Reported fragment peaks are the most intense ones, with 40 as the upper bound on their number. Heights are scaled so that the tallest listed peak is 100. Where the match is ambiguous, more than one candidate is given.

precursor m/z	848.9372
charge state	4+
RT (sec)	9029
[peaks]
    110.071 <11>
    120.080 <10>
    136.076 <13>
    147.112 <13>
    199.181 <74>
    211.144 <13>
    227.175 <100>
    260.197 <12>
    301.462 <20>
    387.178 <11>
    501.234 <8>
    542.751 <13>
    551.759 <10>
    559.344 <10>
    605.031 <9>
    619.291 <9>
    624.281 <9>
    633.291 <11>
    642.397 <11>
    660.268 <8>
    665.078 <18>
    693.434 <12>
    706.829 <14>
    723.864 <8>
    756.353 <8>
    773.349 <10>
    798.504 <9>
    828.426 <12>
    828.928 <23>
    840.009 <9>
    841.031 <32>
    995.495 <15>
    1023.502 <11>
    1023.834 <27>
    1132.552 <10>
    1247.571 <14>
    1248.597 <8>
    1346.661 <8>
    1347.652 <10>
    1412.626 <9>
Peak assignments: 147.112 [y1 +K], 260.197 [y2 +L], 995.495 [y8], 1132.552 [y9 +H], 1247.571 [y10 +D], 1346.661 [y11 +V], 828.426 [y14^2 +PLV], 227.175 [b2 +LL], 199.181 [a2], 211.144 [int. PL], 660.268 [int. PQC[+57.0215]HH], 773.349 [int. PQC[+57.0215]HHL], 110.071 [immonium H], 120.080 [immonium F], 136.076 [immonium Y], 828.928 [y14^2 iso1]
Match: LLVPQC[+57.0215]HHLLDTYFPLVVDHFQSQMNLK
How sure: strong, 90%
Alternative assignments: none close
Mods: carbamidomethylation on C6 | Backbone bonds with an ion: 8 of 27 | Protein: Pulmonary surfactant-associated protein B (SFTPB, A0A4X1W031) | Protein positions: 117-144 | Taxon: Sus scrofa | Stretches of unproven order: V3-F14, P15-V17, F21-N26

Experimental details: Sample from Sus scrofa domesticus. Enzymatic digestion was performed using trypsin. Which instrument and fragmentation? Q Exactive HF and HCD.